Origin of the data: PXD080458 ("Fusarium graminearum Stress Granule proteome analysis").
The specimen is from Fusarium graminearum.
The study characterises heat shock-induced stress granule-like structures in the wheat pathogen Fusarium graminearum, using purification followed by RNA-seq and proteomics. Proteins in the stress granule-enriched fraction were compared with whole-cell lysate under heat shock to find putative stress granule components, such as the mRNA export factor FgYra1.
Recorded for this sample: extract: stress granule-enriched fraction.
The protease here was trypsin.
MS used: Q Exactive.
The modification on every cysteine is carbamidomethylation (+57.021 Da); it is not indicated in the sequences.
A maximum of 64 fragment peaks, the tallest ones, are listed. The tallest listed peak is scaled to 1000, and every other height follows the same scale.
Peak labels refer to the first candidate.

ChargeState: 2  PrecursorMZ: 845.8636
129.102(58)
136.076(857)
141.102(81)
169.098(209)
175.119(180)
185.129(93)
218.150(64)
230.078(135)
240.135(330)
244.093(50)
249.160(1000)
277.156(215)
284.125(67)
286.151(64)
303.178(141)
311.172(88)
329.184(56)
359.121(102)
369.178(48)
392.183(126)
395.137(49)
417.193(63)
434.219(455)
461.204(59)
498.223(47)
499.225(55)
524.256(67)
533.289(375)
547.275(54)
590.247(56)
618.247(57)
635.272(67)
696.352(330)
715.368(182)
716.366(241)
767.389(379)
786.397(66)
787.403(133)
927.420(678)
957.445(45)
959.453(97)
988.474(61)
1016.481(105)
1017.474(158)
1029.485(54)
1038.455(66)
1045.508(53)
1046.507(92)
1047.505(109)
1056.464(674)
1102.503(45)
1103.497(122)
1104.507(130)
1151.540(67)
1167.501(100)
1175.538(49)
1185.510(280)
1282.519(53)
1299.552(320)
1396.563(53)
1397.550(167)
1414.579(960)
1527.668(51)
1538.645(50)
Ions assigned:
| m/z | ion |
|---|---|
| 175.12 | y1 |
| 303.18 | y2 |
| 434.22 | y3 |
| 533.29 | y4 |
| 696.35 | y5 |
| 767.39 | y6 |
| 927.42 | y7 |
| 1056.46 | y8 |
| 1185.51 | y9 |
| 1299.55 | y10 |
| 1414.58 | y11 |
| 1527.67 | y12 |
| 277.16 | b2 |
| 392.18 | b3 |
| 635.27 | b5 |
| 286.15 | y2-NH3 |
| 417.19 | y3-NH3 |
| 1038.46 | y8-H2O |
| 1167.50 | y9-H2O |
| 1282.52 | y10-NH3 |
| 1396.56 | y11-H2O |
| 1397.55 | y11-NH3 |
| 618.25 | b5-NH3 |
| 249.16 | a2 |
| 230.08 | internal-DN |
| 244.09 | internal-NE |
| 359.12 | internal-DNE |
| 395.14 | internal-CAY |
| 136.08 | imm(Y) |
Hits: {"YIDNEECAYVMQR": "secure"}
PTMs: only the fixed ones | Chemical formula: C71H107N19O25S2 | Calculated mass: 1689.7127 Da | Error: -0.0 ppm | Intensity explained: 71% | Protein: 4-hydroxy-3-methoxy-5-polyprenylbenzoate decarboxylase (COQ4, A0A2H3GTG2) | Position in protein: 149-161 | Taxon: Gibberella zeae | Neutral mass: 1689.713 Da | Stretches of unproven order: none